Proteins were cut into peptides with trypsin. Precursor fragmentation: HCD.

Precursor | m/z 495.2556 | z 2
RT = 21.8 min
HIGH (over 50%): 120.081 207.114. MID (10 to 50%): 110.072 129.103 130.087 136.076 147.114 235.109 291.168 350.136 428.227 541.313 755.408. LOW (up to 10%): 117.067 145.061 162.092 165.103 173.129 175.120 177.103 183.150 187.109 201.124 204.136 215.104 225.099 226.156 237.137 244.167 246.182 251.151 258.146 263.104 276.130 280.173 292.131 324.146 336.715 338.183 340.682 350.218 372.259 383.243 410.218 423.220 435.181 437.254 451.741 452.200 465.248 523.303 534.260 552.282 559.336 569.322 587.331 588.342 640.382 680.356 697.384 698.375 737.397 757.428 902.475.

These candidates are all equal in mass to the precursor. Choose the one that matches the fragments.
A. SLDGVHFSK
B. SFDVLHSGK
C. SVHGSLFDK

B, i.e. SFDVLHSGK. Ion matches (b and y): 4 for A, 11 for B and 4 for C.

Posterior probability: 99%
Identified fragments:
ion	m/z
y(1)+	147.114
y(2)+	204.136
y(3)+	291.168
y(4)+	428.227
y(5)+	541.313
y(6)+	640.382
y(7)+	755.408
y(8)+	902.475
y(8)++	451.741
b(2)+	235.109
b(3)+	350.136
y(1)-H2O+	129.103
y(1)-NH3+	130.087
y(2)-NH3+	187.109
y(4)-H2O+	410.218
y(5)-H2O+	523.303
y(7)-H2O+	737.397
a(2)+	207.114
int(SG-CO)	117.067
int(SG)	145.061
int(DV)	215.104
int(HS)	225.099
int(LH)	251.151
int(FD)	263.104
int(LHS)	338.183
int(VLH)	350.218
int(VLHS)	437.254
int(DVLH)	465.248
immonium H	110.072
immonium F	120.081